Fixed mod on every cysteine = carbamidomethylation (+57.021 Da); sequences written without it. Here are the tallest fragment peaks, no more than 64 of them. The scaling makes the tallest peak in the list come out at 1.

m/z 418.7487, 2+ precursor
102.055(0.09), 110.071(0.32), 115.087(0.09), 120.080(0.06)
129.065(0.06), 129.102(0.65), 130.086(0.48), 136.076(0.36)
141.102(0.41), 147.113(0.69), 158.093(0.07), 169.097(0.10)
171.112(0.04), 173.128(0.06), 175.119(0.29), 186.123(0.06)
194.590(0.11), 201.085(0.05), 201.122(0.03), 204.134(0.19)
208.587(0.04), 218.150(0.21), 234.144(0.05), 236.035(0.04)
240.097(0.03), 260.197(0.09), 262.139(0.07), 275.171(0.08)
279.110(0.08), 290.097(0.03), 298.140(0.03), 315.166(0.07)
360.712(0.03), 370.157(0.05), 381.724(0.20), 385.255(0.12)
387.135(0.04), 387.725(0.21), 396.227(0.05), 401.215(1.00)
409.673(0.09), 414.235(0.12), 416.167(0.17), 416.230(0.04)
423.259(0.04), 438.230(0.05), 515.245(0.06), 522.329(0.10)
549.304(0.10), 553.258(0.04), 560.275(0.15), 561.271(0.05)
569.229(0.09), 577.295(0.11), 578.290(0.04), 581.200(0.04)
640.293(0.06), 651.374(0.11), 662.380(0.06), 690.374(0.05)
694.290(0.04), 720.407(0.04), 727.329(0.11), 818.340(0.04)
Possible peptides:
1. KGEVYIK (45%)
2. KEGVYIK (25%)
Neutral mass: 835.483 Da
Assigned peaks, assuming the first:
* 102.055 = E immonium
* 129.102 = y1-18
* 130.086 = y1-17
* 136.076 = Y immonium
* 147.113 = y1
* 169.097 = b2-17
* 186.123 = b2
* 260.197 = y2
* 298.140 = b3-17
* 315.166 = b3
* 396.227 = b4-18
* 414.235 = b4
* 423.259 = y3
* 522.329 = y4
* 549.304 = a5
* 560.275 = b5-17
* 577.295 = b5
* 651.374 = y5
* 690.374 = b6

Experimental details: The biological source of the sample is Homo sapiens. Proteins were digested with trypsin. Fragmentation was done with HCD.